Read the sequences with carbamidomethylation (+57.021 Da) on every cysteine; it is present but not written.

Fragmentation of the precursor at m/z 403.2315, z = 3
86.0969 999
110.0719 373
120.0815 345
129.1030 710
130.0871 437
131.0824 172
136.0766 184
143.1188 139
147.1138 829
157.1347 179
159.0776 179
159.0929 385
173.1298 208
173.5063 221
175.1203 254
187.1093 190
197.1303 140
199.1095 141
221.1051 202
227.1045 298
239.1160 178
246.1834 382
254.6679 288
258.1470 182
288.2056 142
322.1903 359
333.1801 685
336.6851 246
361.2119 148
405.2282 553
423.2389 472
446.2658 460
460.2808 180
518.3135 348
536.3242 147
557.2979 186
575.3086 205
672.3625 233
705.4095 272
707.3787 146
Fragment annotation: 86.0969 (immonium L/I); 147.1138 (y1); 129.1030 (y1-H2O); 333.1801 (y3); 405.2282 (b4-H2O); 423.2389 (b4); 446.2658 (y4); 130.0871 (y1-NH3); 110.0719 (immonium H); 322.1903 (b3); 518.3135 (b5-H2O); 227.1045 (internal-PE); 336.6851 (y6 2+); 672.3625 (y6); 575.3086 (y5); 221.1051 (internal-HT-H2O); 557.2979 (y5-H2O); 258.1470 (y2-H2O); 157.1347 (a2); 239.1160 (internal-HT); 536.3242 (b5); 199.1095 (internal-PE-CO)
Assignment: AIHTIPEIGEK
Estimated probability: 99%
Alternatives: -
Modified residues: none | Intensity explained: 68% | Backbone bonds with an ion: 7 of 10 | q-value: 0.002 | Taxon: Saccharomyces cerevisiae | Stretches of unproven order: A1-H3, G9-E10

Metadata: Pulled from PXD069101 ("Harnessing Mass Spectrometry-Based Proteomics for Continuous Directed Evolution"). Material from Saccharomyces cerevisiae was analysed. Conditions of this sample: method: nano C18 LC, Orbitrap Fusion DDA, label-free. Proteolysis: trypsin. Peptides were fragmented with HCD.